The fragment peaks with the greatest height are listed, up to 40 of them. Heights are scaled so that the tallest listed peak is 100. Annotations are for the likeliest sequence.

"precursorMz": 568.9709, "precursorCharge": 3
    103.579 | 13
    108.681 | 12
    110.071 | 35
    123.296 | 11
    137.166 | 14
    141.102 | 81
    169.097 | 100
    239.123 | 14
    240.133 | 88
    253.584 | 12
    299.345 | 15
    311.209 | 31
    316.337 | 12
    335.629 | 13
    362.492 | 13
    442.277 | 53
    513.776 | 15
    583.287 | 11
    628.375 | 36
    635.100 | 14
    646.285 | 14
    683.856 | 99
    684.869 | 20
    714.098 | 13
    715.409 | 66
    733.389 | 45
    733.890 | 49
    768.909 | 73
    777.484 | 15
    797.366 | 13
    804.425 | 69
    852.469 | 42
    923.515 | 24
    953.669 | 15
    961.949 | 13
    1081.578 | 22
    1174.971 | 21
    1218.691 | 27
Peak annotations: imm H at 110.07 | a2+ at 141.10 | b2+ at 169.10 | b3+ at 240.13 | y4+ at 442.28 | y6+ at 628.38 | y14++ at 683.86 | y7+ at 715.41 | y15++ at 733.39 | y15++ 13C at 733.89 | y16++ at 768.91 | y17++ at 804.43 | y8+ at 852.47 | y11+ at 1081.58
Proposed peptides:
  PAAVGDLSAAHSSVPLGR (secure)
Chemical formula: C73H121N23O24 | Theoretical neutral mass: 1703.8955 Da | Share of listed intensity explained: 70% | Bonds covered: 9 of 17 | Source protein: Nidogen-2 (NID2, Q14112) | Residues: 281-298 | Organism: Homo sapiens | Measured neutral mass: 1703.891 Da | Stretches of unproven order: G5-L7, S8-A10, S13-V14, P15-R18

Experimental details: The origin of the sample is Homo sapiens. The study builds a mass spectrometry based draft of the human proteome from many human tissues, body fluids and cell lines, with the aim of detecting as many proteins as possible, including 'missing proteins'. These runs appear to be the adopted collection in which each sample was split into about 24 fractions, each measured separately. The peptides come from proteins digested with trypsin. Precursors were fragmented using HCD.